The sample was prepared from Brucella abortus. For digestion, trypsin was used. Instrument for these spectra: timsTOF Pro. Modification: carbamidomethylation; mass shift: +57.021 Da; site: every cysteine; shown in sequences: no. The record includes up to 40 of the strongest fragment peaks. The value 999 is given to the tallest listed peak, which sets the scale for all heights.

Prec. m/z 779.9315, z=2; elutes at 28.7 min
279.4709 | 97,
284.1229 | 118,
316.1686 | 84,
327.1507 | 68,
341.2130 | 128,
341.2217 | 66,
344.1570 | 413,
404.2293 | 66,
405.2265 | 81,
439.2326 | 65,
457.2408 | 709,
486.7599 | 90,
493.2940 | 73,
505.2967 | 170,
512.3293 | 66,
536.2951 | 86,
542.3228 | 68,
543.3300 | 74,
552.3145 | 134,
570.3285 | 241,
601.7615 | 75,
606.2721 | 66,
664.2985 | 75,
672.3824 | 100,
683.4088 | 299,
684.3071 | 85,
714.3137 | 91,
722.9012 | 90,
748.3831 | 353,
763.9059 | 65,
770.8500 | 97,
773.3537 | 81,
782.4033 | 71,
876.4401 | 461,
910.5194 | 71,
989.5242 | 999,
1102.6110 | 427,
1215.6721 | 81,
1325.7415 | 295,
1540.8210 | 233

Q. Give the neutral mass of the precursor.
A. Taking the proton mass 1.00728 off the m/z and then multiplying by 2 gives 1557.848 Da.

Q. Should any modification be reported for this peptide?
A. No modifications to list.

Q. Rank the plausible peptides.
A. NTQLILQNETGVTK [confident, 99%]

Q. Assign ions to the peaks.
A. 344.1570 b3, 439.2326 b4-18, 457.2408 b4, 486.7599 y9-17(2+), 505.2967 y5, 552.3145 b5-18, 570.3285 b5, 672.3824 y12(2+), 683.4088 b6, 722.9012 y13(2+), 748.3831 y7, 876.4401 y8, 989.5242 y9, 1102.6110 y10, 1325.7415 y12-18

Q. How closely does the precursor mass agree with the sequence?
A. Compared with the calculated m/z (779.9254), the error amounts to +7.8 ppm.

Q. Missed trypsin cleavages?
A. No, none.

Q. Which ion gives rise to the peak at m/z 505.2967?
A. mz=505.2967; ion=y5; description=the last 5 residues (TGVTK), charge 1+